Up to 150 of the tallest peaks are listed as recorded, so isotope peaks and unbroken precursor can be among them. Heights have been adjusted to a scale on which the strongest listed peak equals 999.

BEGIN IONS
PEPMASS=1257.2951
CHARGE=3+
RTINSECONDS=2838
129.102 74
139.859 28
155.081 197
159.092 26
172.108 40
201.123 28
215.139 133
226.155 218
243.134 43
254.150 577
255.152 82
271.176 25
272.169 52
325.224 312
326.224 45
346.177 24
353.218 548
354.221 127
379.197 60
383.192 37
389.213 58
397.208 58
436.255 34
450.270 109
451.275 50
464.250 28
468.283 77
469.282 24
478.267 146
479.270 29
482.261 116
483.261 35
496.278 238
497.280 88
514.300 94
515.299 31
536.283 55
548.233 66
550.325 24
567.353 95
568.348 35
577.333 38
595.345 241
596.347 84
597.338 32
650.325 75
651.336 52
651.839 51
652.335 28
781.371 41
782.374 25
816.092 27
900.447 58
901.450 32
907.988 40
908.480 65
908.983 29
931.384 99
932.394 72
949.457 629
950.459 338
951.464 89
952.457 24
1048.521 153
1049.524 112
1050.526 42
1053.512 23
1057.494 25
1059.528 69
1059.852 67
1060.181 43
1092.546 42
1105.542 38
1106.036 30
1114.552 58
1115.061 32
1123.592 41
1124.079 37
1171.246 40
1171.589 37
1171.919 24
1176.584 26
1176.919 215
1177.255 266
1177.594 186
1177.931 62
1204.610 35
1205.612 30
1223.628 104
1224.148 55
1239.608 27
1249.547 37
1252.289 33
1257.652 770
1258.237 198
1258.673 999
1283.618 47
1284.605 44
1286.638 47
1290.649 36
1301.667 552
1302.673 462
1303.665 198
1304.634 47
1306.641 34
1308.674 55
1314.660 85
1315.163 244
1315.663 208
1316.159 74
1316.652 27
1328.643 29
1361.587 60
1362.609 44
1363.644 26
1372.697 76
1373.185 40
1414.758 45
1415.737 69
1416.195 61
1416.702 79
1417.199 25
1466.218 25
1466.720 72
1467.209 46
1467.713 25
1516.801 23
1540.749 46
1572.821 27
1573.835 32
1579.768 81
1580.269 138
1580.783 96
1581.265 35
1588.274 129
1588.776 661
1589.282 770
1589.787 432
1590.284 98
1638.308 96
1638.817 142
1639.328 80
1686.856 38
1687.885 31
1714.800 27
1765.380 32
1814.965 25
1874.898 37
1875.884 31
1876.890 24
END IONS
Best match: ELPGVVPFTSDGPNDWMIKNGTLPGVVPAMNFGGGAK
Reliability: near certain
Competing matches: nothing close
Formula: C170H261N43O50S2
Bonds covered: 18 of 36
Observed mass: 3768.863 Da
Peak labels: y(10) at 949.457, internal PGV at 254.150, y(14) at 1301.667, internal PGVV at 353.218, y(14)+i at 1302.673, y(10)+i at 950.459, y(26)^2+i at 1315.163, b(6) at 595.345, b(5) at 496.278, y(26)^2+2i at 1315.663, y(14)+2i at 1303.665, y(11) at 1048.521, b(5)-18 at 478.267, y(31)-17^2+i at 1580.269, a(2) at 215.139, y(31)^2 at 1588.274, internal PGVV+i at 354.221, y(11)+i at 1049.524, internal PGVVP at 450.270, y(31)-17^2+2i at 1580.783, a(6) at 567.353, y(10)+2i at 951.464, b(5)+i at 497.280, y(26)^2 at 1314.660, b(6)+i at 596.347, internal PGV+i at 255.152, y(31)-17^2 at 1579.768, a(5) at 468.283, y(7) at 650.325, y(1)-18 at 129.102, y(26)^2+3i at 1316.159, y(29)^2+i at 1466.720, internal PFTSD at 548.233, b(4)-18 at 379.197, b(4) at 397.208, y(5) at 389.213, y(6) at 536.283, internal PGVVP+i at 451.275, b(24)^2 at 1283.618, y(15) at 1414.758, b(2) at 243.134, y(11)+2i at 1050.526, y(8) at 781.371, y(19)^2 at 907.988, b(6)-18 at 577.333, y(18) at 1686.856, y(13) at 1204.610, y(17)+i at 1573.835, internal PGVVPF at 597.338, y(13)+i at 1205.612, b(5)-18+i at 479.270, y(2)-17 at 201.123, y(17) at 1572.821, immonium W at 159.092, y(27)-17^2 at 1363.644, y(35)^3 at 1176.584, y(19) at 1814.965, y(29)^2 at 1466.218, y(8)+i at 782.374, internal PFT at 346.177, a(5)+i at 469.282

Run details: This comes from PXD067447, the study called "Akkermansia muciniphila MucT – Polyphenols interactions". Sample from Akkermansia muciniphila ATCC BAA-835. Conditions of this sample: strain: MucT (ATCC BAA-835); material: cells; medium: basal medium; treatment: vehicle control; time: 12 h. The peptides come from proteins digested with trypsin. Note that the data were acquired on Orbitrap Exploris 480 with HCD fragmentation.